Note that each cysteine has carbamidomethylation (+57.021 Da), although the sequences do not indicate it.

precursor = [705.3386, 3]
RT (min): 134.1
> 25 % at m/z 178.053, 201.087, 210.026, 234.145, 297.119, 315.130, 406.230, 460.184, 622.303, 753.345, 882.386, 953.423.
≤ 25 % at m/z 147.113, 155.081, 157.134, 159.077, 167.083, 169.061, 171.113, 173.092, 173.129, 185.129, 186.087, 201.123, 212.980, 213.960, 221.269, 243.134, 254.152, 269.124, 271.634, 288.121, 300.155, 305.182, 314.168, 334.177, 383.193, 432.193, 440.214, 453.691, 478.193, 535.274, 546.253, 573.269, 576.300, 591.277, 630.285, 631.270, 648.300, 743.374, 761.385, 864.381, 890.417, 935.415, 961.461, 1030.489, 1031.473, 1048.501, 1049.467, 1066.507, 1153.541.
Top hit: EGQYLGLEASLAEMSETASK, 99%
Error: +2.6 ppm
Share of listed intensity explained: 80%
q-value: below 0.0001
Source protein: Treble clef zinc finger domain-containing protein (LtaPh_1803400, A0A640KEX0)
Protein's organism: Leishmania tarentolae
What each peak is: 953.423 = y_9, 882.386 = y_8, 753.345 = y_7, 622.303 = y_6, 297.119 = b_3-H2O, 315.130 = b_3, 234.145 = y_2, 406.230 = y_4, 460.184 = b_4-H2O, 201.087 = int. EA, 573.269 = b_5-H2O, 305.182 = y_3, 864.381 = y_8-H2O, 171.113 = int. LG, 173.092 = int. TA, 1066.507 = y_10, 761.385 = b_7, 591.277 = b_5, 630.285 = b_6-H2O, 1030.489 = b_10-H2O, 147.113 = y_1, 648.300 = b_6, 173.129 = int. SL-CO, 1153.541 = y_11, 300.155 = int. GLE, 186.087 = int. GQ, 535.274 = y_5, 478.193 = b_4, 1031.473 = b_10-NH3, 243.134 = int. LE, 743.374 = b_7-H2O, 1048.501 = b_10, 169.061 = b_2-H2O, 631.270 = b_6-NH3, 935.415 = y_9-H2O, 159.077 = a_2, 157.134 = int. LA-CO, 201.123 = int. SL, 961.461 = b_9, 288.121 = int. EAS, 155.081 = int. TA-H2O, 334.177 = int. YLG, 185.129 = int. LA

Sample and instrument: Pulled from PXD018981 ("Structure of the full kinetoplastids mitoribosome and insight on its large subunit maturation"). Species listed for the study: Leishmania tarentolae and Trypanosoma cruzi cruzi. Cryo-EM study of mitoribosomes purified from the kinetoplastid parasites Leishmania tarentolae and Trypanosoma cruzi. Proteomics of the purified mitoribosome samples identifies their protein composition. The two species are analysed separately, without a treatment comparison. The peptides result from digestion with trypsin. Recorded on Q Exactive.